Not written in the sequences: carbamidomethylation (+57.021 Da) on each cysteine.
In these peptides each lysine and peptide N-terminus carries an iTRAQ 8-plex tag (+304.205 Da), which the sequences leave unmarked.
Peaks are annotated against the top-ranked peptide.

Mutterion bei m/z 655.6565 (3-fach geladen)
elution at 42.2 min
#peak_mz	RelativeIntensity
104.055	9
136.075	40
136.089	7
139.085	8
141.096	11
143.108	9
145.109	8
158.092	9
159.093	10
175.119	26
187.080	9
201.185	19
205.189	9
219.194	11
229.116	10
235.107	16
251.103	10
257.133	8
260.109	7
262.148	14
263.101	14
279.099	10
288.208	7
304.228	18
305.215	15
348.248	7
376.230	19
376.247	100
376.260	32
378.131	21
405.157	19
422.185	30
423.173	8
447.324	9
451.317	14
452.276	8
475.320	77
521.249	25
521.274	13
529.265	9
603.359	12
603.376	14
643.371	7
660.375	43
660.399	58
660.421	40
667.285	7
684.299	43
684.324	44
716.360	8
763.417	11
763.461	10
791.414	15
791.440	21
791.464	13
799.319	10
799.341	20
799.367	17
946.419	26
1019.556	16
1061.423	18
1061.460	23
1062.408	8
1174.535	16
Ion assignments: 104.055 -> immonium M | 136.075 -> immonium Y | 158.092 -> y1-17 | 175.119 -> y1 | 235.107 -> int(DF-28) | 251.103 -> int(DY-28) | 260.109 -> int(VC) | 262.148 -> y2 | 263.101 -> int(DF) | 279.099 -> int(DY) | 305.215 -> whole tag | 376.247 -> b1 | 378.131 -> int(DFD) | 405.157 -> y3-17 | 422.185 -> y3 | 423.173 -> int(YVC) | 447.324 -> a2 | 475.320 -> b2 | 521.249 -> y4 | 603.376 -> b3 | 643.371 -> b4-17 | 660.399 -> b4 | 667.285 -> y5-17 | 684.324 -> y5 | 791.440 -> b5 | 799.341 -> y6 | 946.419 -> y7 | 1019.556 -> b7 | 1061.423 -> y8 | 1174.535 -> y9
Call: AVQGMLDFDYVCSR 99%
Modified residues: only the fixed ones
Error: +1.9 ppm
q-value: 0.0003
Protein's organism: Felis catus
Neutral mass: 1963.948 Da
Order not shown by the fragments: none

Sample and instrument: Sample from Felis catus. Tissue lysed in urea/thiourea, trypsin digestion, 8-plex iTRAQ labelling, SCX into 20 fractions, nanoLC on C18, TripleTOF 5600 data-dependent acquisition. The sample: time: 7 days post-infection. Digestion: trypsin. MS/MS acquired on TripleTOF 5600.